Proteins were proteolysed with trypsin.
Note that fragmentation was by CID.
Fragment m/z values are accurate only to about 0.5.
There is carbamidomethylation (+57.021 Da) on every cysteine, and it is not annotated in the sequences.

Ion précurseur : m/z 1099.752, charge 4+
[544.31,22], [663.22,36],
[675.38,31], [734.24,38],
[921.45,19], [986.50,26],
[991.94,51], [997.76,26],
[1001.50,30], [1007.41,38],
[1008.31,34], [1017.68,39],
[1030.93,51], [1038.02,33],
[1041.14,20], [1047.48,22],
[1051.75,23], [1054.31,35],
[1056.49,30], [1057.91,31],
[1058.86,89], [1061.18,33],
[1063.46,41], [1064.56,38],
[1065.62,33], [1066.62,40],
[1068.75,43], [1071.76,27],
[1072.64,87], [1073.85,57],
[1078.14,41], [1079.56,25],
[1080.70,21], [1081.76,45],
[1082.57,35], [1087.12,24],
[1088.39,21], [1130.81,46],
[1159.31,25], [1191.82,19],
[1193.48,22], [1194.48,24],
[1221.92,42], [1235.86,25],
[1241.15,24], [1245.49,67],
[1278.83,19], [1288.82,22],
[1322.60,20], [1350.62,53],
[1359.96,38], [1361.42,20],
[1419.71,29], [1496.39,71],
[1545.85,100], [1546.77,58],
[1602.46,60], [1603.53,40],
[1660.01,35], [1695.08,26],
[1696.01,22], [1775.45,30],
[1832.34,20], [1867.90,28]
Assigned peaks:
663.22: y(6)
734.24: y(7) +A
1007.41: y(9) +CL
1078.14: y(10) +A
1193.48: y(11) +D
986.50: y(27)+++
1241.15: y(34)+++
1278.83: y(35)+++ +L
675.38: b(6)
1359.96: b(24)++
1496.39: b(27)++ +SDA
997.76: b(27)+++
1545.85: b(28)++ +V
1030.93: b(28)+++
1602.46: b(29)++ +L
1068.75: b(29)+++
1660.01: b(30)++ +D
1695.08: b(31)++ +A
1130.81: b(31)+++
1775.45: b(32)++ +C
544.31: b(5)-H2O
Likeliest peptide: [Acetyl]-AAETFLFTSESVNEGHPDKLCDQVSDAVLDACLAQDADSK (0.90)
Modifications: acetylation on the N-terminus
Monoisotopic mass: 4394.9795 Da
Explained intensity: 35%